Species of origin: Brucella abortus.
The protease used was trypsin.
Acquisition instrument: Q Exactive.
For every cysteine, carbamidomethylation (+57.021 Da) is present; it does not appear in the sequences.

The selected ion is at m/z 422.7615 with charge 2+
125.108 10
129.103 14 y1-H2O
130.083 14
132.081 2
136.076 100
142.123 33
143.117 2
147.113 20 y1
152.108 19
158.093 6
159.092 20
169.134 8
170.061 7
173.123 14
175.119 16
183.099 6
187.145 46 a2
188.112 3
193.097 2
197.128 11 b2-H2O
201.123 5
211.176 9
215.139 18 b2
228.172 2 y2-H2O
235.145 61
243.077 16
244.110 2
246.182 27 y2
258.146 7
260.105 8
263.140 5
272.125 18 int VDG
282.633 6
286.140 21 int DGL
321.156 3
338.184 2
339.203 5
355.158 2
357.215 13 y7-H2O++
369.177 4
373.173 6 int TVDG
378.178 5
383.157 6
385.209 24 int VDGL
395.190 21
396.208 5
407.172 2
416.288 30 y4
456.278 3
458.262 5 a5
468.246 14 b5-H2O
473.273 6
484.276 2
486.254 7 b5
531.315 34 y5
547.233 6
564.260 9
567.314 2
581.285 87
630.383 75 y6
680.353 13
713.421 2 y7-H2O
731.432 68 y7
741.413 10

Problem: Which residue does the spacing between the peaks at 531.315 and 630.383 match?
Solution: It works out to 99.068, which fits valine (V) (residue mass 99.068).

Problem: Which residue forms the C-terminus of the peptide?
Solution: Lysine, K.

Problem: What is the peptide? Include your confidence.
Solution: LTVDGLVK (confident)

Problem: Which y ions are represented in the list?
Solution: y1, y2, y4, y5, y6 and y7.

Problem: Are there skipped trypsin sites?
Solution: Missed sites: 0.